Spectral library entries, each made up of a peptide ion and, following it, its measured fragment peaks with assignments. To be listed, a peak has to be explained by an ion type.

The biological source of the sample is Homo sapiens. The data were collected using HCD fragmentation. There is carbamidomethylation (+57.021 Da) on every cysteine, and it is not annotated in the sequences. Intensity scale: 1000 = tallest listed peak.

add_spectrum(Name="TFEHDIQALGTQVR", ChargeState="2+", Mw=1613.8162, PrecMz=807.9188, moz=np.array([101.071, 110.071, 112.087, 120.081, 158.092, 175.119, 221.128, 228.133, 249.097, 249.123, 253.093, 257.160, 267.109, 274.186, 277.117, 364.124, 366.178, 382.135, 494.235, 515.223, 529.202, 560.314, 612.241, 619.335, 630.252, 673.398, 674.856, 715.342, 743.337, 744.436, 798.912, 799.418, 854.476, 855.465, 871.390, 872.495, 985.578, 1100.605, 1237.664, 1366.704]), RelativeIntensity=np.array([71, 824, 58, 190, 78, 526, 548, 55, 111, 320, 437, 77, 229, 87, 55, 123, 117, 304, 116, 136, 55, 411, 69, 315, 468, 321, 55, 72, 157, 536, 66, 80, 60, 118, 66, 971, 749, 1000, 289, 125]), annotation=["immonium Q", "immonium H", "immonium R-NH3", "immonium F", "y_1-NH3", "y_1", "a_2", "int. QV", "int. EH-H2O", "b_2", "int. HD", "y_2-NH3", "int. EH", "y_2", "int. FE", "int. EHD-H2O", "int. HDI", "int. EHD", "int. HDIQ", "b_4", "int. FEHD", "y_5", "b_5-H2O", "y_11(2+)", "b_5", "y_6", "y_12-H2O(2+)", "a_6", "b_6", "y_7", "precursor-H2O(2+)", "precursor-H2O(2+) isotope", "y_8-H2O", "y_8-NH3", "b_7", "y_8", "y_9", "y_10", "y_11", "y_12"])
P(correct): 99%

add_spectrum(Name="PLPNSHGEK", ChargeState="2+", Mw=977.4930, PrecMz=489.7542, moz=np.array([129.102, 147.113, 183.149, 211.144, 212.104, 333.178, 384.686, 436.195, 470.240, 557.268, 622.260, 671.313, 750.355, 751.344, 768.364, 881.451]), RelativeIntensity=np.array([37, 18, 795, 373, 13, 19, 17, 14, 14, 21, 65, 37, 50, 42, 1000, 18]), annotation=["y_1-H2O", "y_1", "a_2", "b_2", "int. PN", "y_3", "y_7(2+)", "int. PNSH", "y_4", "y_5", "int. PNSHGE", "y_6", "y_7-H2O", "y_7-NH3", "y_7", "y_8"])
P(correct): 99%